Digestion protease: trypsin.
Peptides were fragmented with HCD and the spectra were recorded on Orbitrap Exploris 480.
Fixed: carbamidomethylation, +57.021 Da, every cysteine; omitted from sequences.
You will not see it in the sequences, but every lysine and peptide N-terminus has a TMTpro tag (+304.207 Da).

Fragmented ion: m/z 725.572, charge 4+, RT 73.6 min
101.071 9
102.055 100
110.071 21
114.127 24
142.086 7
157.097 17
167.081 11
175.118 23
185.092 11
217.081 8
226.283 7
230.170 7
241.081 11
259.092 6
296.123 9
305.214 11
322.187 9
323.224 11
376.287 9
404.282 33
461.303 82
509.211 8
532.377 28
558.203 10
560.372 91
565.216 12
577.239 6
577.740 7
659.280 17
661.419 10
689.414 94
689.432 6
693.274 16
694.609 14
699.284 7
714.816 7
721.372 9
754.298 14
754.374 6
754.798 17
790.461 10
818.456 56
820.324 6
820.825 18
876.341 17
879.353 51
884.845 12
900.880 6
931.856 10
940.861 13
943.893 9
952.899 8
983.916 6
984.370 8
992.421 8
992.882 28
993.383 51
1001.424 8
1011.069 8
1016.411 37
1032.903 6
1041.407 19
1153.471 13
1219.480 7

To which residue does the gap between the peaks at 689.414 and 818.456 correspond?
Observed 129.042, residue mass 129.043, matched to glutamate (E).

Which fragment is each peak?
175.118,y1
322.187,y2
565.216,y3
693.274,y4
879.353,y5
1016.411,y6
1153.471,y7
577.239,y7++
820.324,y11++
884.845,y12++
992.882,y14++
1041.407,y15++
694.609,y15+++
404.282,b1
461.303,b2
560.372,b3
689.414,b4
818.456,b5
754.298,y10-NH3++
940.861,y13-NH3++
984.370,y14-NH3++
1032.903,y15-NH3++
376.287,a1
532.377,a3
661.419,a4
790.461,a5
157.097,internal-GV
167.081,internal-PS-H2O
185.092,internal-PS
217.081,internal-SE
241.081,internal-EE-H2O
259.092,internal-EE
509.211,internal-QNEH
558.203,internal-PSEED
101.071,imm(Q)
102.055,imm(E)
110.071,imm(H)
305.214,whole tag
577.740,y7++ M+1
754.798,y10-NH3++ M+1
993.383,y14++ M+1

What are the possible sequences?
VGVEEPSEEDQNEHHWQY[Phospho]FR
Conf.: very high

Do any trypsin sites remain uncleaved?
None were missed.